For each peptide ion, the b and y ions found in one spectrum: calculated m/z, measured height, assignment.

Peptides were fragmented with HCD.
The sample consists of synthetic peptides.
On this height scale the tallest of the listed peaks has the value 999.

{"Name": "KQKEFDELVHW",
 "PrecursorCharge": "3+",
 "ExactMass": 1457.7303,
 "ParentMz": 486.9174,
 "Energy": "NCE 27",
 "mz": [205.0972, 257.1608, 277.6579, 331.1870, 342.1561, 388.7005, 441.2245, 453.2218, 509.7638, 514.2984, 554.3085, 559.2980, 601.7957, 627.8275, 661.3668, 665.8250, 683.3511, 776.3937, 798.3781, 905.4363, 945.4465, 1018.5204, 1074.4891, 1117.5887],
 "rel": [825, 87, 43, 130, 782, 391, 434, 87, 217, 87, 434, 217, 261, 999, 87, 304, 565, 87, 391, 87, 130, 130, 87, 434],
 "assignment": ["y1+", "b2+", "y4++", "b5++", "y2+", "b6++", "y3+", "b7++", "b8++", "b4+", "y4+", "b9++", "y9++", "b10++", "b5+", "y10++", "y5+", "b6+", "y6+", "b7+", "y7+", "b8+", "y8+", "b9+"]}

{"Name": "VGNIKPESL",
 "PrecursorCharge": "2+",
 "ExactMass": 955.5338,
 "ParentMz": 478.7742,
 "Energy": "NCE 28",
 "mz": [132.1019, 157.0972, 219.1339, 271.1401, 384.2242, 400.7292, 445.2293, 512.3191, 573.3243, 609.3719, 686.4083, 738.4145, 800.4512, 825.4465, 857.4727],
 "rel": [310, 330, 320, 390, 140, 40, 470, 30, 659, 20, 220, 230, 370, 310, 999],
 "assignment": ["y1+", "b2+", "y2+", "b3+", "b4+", "y7++", "y4+", "b5+", "y5+", "b6+", "y6+", "b7+", "y7+", "b8+", "y8+"]}

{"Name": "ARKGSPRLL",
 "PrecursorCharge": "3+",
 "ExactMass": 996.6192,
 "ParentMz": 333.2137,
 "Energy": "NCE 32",
 "mz": [132.1019, 178.6239, 207.1346, 228.1455, 249.6736, 250.6506, 299.1770, 356.2405, 377.2275, 401.2871, 413.2619, 433.7696, 463.7983, 498.3398, 500.2939, 585.3719, 597.3467, 642.3933],
 "rel": [90, 10, 100, 220, 160, 70, 30, 90, 320, 260, 90, 30, 30, 999, 80, 110, 10, 90],
 "assignment": ["y1+", "b3++", "b4++", "b2+", "y4++", "b5++", "b6++", "b3+", "b7++", "y3+", "b4+", "b8++", "y8++", "y4+", "b5+", "y5+", "b6+", "y6+"]}

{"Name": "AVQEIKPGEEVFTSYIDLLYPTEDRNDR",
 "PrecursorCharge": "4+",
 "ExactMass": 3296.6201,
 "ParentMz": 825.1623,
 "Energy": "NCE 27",
 "mz": [171.1128, 175.1190, 280.6486, 299.1714, 428.2140, 453.2072, 501.7336, 541.2980, 560.2899, 583.2653, 590.8140, 594.9601, 639.8073, 657.6533, 664.3483, 669.3930, 675.3169, 696.3493, 706.6761, 714.8721, 753.8628, 810.4048, 877.0854, 891.9365, 919.7838, 935.4525, 952.5098, 957.4784, 985.9763, 1000.4926, 1010.5173, 1043.1788, 1059.5105, 1081.5524, 1109.0448, 1173.5660, 1180.6208, 1315.1245, 1327.6892, 1428.7369, 1515.7689],
 "rel": [220, 80, 30, 160, 230, 10, 70, 340, 40, 280, 120, 20, 230, 10, 60, 30, 30, 400, 30, 70, 819, 999, 110, 629, 160, 959, 50, 100, 989, 190, 60, 290, 679, 320, 60, 20, 270, 170, 70, 20, 20],
 "assignment": ["b2+", "y1+", "y4++", "b3+", "b4+", "y7++", "y8++", "b5+", "y4+", "y9++", "b11++", "y14+++", "y10++", "y16+++", "b12++", "b6+", "y5+", "y11++", "y17+++", "b13++", "y12++", "y13++", "y22+++", "y14++", "y23+++", "y15++", "b9+", "y24+++", "y16++", "y25+++", "b18++", "y26+++", "y17++", "b10+", "y18++", "y19++", "b11+", "y22++", "b12+", "b13+", "b14+"]}

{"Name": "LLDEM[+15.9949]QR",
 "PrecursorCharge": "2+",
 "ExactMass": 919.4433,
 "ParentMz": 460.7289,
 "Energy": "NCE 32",
 "mz": [175.1190, 227.1754, 303.1775, 342.2024, 404.1869, 450.2129, 579.2555, 694.2825, 807.3665],
 "rel": [65, 119, 43, 22, 33, 76, 206, 999, 348],
 "assignment": ["y1+", "b2+", "y2+", "b3+", "y6++", "y3+", "y4+", "y5+", "y6+"]}

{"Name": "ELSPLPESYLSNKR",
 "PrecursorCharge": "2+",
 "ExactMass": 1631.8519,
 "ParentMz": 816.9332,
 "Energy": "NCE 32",
 "mz": [175.1190, 243.1339, 303.2139, 330.1660, 417.2568, 427.2187, 434.2378, 498.7591, 504.2889, 540.3028, 547.2855, 603.8275, 617.3729, 652.3539, 695.8699, 752.4119, 780.4363, 867.4683, 996.5109, 1093.5636, 1206.6477, 1303.7004, 1390.7325],
 "rel": [80, 90, 20, 50, 20, 50, 20, 20, 80, 30, 749, 70, 60, 200, 150, 20, 60, 160, 70, 999, 70, 190, 60],
 "assignment": ["y1+", "b2+", "y2+", "b3+", "y3+", "b4+", "y7++", "y8++", "y4+", "b5+", "y9++", "y10++", "y5+", "y11++", "y12++", "y13++", "y6+", "y7+", "y8+", "y9+", "y10+", "y11+", "y12+"]}

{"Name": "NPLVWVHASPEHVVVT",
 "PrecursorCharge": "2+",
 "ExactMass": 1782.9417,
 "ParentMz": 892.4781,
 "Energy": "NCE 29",
 "mz": [110.0706, 212.1030, 219.1339, 318.2024, 325.1870, 424.2554, 554.3297, 610.3348, 615.8170, 680.8541, 684.3464, 709.4032, 733.8806, 780.4250, 783.4148, 832.9490, 835.4567, 846.4621, 867.4570, 917.4992, 938.4942, 1004.5312, 1075.5531, 1174.6215, 1230.6266, 1360.7008, 1367.6855, 1459.7692, 1466.7539],
 "rel": [200, 190, 30, 10, 480, 340, 30, 110, 30, 10, 999, 110, 669, 60, 509, 200, 10, 60, 50, 80, 30, 120, 130, 70, 160, 160, 30, 50, 10],
 "assignment": ["imm. H", "b2+", "y2+", "y3+", "b3+", "b4+", "y5+", "b5+", "b11++", "y12++", "b12++", "b6+", "b13++", "y7+", "b14++", "b15++", "y15++", "b7+", "y8+", "b8+", "y9+", "b9+", "y10+", "y11+", "b11+", "y12+", "b12+", "y13+", "b13+"]}